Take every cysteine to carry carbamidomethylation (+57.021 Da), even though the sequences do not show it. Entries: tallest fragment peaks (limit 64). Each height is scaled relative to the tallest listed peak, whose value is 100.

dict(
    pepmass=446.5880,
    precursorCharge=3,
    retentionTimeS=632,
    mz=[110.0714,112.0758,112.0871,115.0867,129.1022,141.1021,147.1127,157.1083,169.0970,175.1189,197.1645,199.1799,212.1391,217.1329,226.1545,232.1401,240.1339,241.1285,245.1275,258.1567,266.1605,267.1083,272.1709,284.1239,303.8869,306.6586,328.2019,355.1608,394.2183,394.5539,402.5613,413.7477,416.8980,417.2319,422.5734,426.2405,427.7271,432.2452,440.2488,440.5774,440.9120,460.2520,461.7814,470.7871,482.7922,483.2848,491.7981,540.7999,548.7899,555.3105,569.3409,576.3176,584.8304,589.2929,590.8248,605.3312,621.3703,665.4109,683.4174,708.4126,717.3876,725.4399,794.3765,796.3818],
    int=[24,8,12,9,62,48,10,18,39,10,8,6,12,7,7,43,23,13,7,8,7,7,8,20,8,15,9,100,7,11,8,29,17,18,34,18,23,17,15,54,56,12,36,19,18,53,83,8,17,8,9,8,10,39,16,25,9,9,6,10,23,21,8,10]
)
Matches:
1) KLLEHKEIDGR [0.99]
Modified residues: none
Elemental formula: C58H100N18O18
Calculated monoisotopic mass: 1336.7463 Da
Bond coverage: 8 of 10
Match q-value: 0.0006
Source protein: 26S proteasome regulatory subunit 10B (PSMC6, P62333)
Neutral mass: 1336.742 Da
Stretches of unproven order: L3-E4, I8-D9
Assignments: {"H immonium": 110.0714, "R-NH3 immonium": 112.0871, "y1-H2O": 157.1083, "y1": 175.1189, "y2": 232.1401, "y7++": 427.7271, "precursor-NH3+++": 440.9120, "y4": 460.2520, "y9++": 548.7899, "y5": 589.2929, "y10++": 605.3312, "b5": 621.3703, "y6": 717.3876}

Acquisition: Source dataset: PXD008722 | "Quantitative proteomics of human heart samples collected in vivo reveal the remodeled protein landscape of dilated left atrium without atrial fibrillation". Derived from Homo sapiens. Conditions of this sample: material: right atrium biopsy; clinical group: mitral valve regurgitation; fraction: 11. Digestion protease: trypsin. For these measurements the instrument was Q Exactive and fragmentation was done by HCD.